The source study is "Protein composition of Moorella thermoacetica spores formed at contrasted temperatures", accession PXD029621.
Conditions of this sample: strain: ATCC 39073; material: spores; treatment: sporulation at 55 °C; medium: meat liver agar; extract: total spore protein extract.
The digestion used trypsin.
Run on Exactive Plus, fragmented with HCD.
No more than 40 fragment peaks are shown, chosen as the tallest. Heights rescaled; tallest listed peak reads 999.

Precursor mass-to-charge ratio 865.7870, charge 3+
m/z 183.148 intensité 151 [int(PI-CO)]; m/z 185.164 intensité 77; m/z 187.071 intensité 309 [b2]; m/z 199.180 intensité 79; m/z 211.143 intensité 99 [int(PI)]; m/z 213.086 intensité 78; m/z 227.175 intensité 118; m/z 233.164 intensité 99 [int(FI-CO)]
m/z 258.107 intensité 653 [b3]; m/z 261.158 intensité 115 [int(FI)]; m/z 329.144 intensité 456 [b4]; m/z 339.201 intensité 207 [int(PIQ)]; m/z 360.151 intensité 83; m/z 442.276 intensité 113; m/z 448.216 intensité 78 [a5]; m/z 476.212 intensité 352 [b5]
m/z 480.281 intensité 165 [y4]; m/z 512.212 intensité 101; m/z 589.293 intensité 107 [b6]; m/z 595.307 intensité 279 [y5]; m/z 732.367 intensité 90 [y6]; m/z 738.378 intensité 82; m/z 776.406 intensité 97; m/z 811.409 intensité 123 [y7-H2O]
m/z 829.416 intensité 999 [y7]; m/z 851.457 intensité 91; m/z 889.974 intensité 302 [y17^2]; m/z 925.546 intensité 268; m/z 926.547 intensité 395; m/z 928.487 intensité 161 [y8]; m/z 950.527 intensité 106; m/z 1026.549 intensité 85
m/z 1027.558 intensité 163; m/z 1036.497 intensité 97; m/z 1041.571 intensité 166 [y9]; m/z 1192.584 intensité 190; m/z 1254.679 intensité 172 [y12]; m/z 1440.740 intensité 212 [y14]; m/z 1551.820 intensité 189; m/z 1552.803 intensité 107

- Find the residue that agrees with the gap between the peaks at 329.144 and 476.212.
  The observed gap, 147.068, agrees with the residue mass of phenylalanine (F), 147.068.

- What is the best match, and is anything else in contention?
  DAAAFIVEPIQGEGGVIVPHDGYLK 99%

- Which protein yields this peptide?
  Aminotransferase (Moth_1785, Q2RHK3), residues 199 to 223; it is shared, with other genes numbering 2.